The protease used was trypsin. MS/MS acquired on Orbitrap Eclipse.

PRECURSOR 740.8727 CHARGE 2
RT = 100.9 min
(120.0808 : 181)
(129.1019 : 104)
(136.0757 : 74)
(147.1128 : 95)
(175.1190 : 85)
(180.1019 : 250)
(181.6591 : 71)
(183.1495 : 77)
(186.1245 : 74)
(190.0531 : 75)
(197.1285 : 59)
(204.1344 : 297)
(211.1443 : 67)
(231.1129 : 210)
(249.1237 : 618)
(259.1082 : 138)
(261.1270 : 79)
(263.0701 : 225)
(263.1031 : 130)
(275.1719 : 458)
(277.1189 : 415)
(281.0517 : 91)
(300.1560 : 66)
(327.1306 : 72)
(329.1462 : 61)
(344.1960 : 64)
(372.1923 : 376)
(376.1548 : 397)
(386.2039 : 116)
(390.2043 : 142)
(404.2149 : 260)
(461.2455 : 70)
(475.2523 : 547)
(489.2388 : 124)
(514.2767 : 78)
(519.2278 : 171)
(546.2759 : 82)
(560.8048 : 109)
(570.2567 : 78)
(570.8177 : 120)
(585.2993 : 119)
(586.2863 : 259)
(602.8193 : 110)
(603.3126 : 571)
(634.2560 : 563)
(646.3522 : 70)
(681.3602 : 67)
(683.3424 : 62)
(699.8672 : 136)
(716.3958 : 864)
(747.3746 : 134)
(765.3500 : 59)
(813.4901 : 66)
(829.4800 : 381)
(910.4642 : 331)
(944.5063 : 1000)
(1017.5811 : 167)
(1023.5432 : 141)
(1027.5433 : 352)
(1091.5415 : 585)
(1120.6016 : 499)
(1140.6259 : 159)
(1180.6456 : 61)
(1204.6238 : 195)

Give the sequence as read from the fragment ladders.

The neutral mass is 1479.731 Da for the 2+ precursor at m/z 740.8727.

y series read C-terminus first; origin at water plus a proton (19.018):
y1 147.1128: +128.0950 = K
y2 204.1344: +57.0216 = G
y3 275.1719: +71.0375 = A
y4 404.2149: +129.0430 = E
y5 475.2523: +71.0374 = A
y6 603.3126: +128.0603 = Q
y7 716.3958: +113.0832 = L/I
y8 829.4800: +113.0842 = L/I
y9 944.5063: +115.0263 = D
y10 1091.5415: +147.0352 = M(+15.99)
y11 1204.6238: +113.0823 = L/I
Difference between MH+ and the last y ion: 276.11 = a gap that could be E + F

b ladder from the N-terminus, baseline proton = 1.007:
b2 277.1189: +276.1116 = a gap that could be E + F
b3 390.2043: +113.0854 = L/I
b ion 765.3500: +375.1457 = an unassigned stretch

Together the steps give <276.1116>LM(ox)DLLQAEAGK, with each open stretch written as its mass. Mass does not tell L from I, so L stands for either.

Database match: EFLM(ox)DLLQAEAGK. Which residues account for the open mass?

Gap 276.1116 -> EF (276.111)
Calculated mass 1479.728 Da; observed 1479.731 Da.

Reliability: 0.99
Peak annotations:
imm. F: 120.0808
y(1)-H2O: 129.1019
y(1): 147.1128
y(2)-H2O: 186.1245
y(2): 204.1344
a(2): 249.1237
b(2)-H2O: 259.1082
int LM(ox): 261.1270
int M(ox)D: 263.0701
y(3): 275.1719
b(2): 277.1189
int QAE: 329.1462
b(3)-H2O: 372.1923
int LM(ox)D: 376.1548
y(4)-H2O: 386.2039
b(3): 390.2043
y(4): 404.2149
y(5): 475.2523
int LM(ox)DL: 489.2388
y(10)-CH4SO++: 514.2767
b(4)-H2O: 519.2278
y(10)++: 546.2759
y(11)-CH4SO++: 570.8177
y(6)-H2O: 585.2993
y(6)-NH3: 586.2863
y(11)++: 602.8193
y(6): 603.3126
b(5)-H2O: 634.2560
y(7): 716.3958
b(6): 765.3500
y(8): 829.4800
y(9): 944.5063
y(10)-CH4SO: 1027.5433
y(10): 1091.5415
y(11)-CH4SO: 1140.6259
y(11): 1204.6238
Likely co-fragmented peptide: FDVPLYTLAEASR [z=2] - y(1) 175.1190, b(2) 263.1031, y(6) 646.3522, y(8) 910.4642, y(9) 1023.5432, y(10) 1120.6016